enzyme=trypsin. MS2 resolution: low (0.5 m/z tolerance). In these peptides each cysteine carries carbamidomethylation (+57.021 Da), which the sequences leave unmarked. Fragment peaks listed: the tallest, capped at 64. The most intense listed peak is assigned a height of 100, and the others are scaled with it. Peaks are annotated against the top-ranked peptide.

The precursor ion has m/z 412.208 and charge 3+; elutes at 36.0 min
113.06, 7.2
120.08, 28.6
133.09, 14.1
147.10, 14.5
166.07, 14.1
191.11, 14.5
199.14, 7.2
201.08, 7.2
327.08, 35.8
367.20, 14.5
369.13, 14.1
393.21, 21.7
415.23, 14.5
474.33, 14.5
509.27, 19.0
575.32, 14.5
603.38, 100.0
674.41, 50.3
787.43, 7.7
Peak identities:
147.10  y1+
166.07  y3++
199.14  b1+
201.08  y2-NH3+
327.08  b2+
474.33  b3+
509.27  b8++
575.32  a4+
603.38  b4+
674.41  b5+
Peptide: (ac)-RQM(ox)EATEIAK, very high
Modified residues: acetylation on the N-terminus and oxidation on M3
Molecular formula: C50H87N15O19S
Bond coverage: 8 of 9
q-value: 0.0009
Measured neutral mass: 1233.602 Da